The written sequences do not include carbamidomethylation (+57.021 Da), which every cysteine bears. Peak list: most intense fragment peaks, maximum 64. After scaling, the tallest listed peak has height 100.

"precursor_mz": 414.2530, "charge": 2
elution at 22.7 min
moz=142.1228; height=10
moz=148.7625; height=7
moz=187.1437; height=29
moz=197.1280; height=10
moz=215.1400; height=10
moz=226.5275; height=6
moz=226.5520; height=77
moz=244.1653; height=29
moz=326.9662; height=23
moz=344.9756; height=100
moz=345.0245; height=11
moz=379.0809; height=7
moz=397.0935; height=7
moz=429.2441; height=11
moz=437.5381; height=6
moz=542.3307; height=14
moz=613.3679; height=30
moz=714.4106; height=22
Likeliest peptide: LTAIANPK
Confidence: 99%
Next best: none
Calculated monoisotopic mass: 826.4913 Da
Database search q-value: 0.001
Precursor neutral mass: 826.491 Da
What each peak is: 244.1653 (y2), 429.2441 (y4), 542.3307 (y5), 613.3679 (y6), 714.4106 (y7), 215.1400 (b2), 197.1280 (b2-18), 187.1437 (a2)

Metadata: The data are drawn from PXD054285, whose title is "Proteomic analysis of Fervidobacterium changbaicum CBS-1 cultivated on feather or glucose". Sampled organism(s): Fervidobacterium changbaicum. Sample details: strain: CBS-1; genome: CP026721. Peptides were generated by digestion with trypsin. Source instrument: Orbitrap Exploris 480.